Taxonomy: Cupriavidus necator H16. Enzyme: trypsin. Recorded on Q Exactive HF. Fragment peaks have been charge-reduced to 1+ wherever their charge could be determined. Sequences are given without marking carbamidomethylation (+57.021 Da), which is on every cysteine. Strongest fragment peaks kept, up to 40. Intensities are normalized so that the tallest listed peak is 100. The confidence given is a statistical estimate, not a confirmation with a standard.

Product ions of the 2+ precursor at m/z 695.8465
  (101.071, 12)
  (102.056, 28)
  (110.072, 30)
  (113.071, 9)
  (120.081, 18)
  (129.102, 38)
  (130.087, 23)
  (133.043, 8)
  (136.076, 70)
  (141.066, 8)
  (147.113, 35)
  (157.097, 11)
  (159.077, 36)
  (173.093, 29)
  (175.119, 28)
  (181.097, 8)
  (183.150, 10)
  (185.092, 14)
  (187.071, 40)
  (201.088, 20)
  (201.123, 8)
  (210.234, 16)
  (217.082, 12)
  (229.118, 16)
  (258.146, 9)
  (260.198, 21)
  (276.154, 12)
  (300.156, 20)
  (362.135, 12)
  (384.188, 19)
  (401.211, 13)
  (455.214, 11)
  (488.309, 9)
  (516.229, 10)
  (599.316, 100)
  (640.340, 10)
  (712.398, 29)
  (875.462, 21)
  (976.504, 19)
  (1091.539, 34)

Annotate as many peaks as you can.
y1 175.119, y3 401.211, y5 599.316, y6 712.398, y7 875.462, y8 976.504, y9 1091.539, b2 187.071, b3 300.156, b5 516.229, y3-NH3 384.188, a2 159.077, int LD-CO 201.123, int DT 217.082, int LD 229.118, immonium E 102.056, immonium Y 136.076

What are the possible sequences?
DALDTYIPTPER (confident)

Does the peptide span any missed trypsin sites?
No missed sites.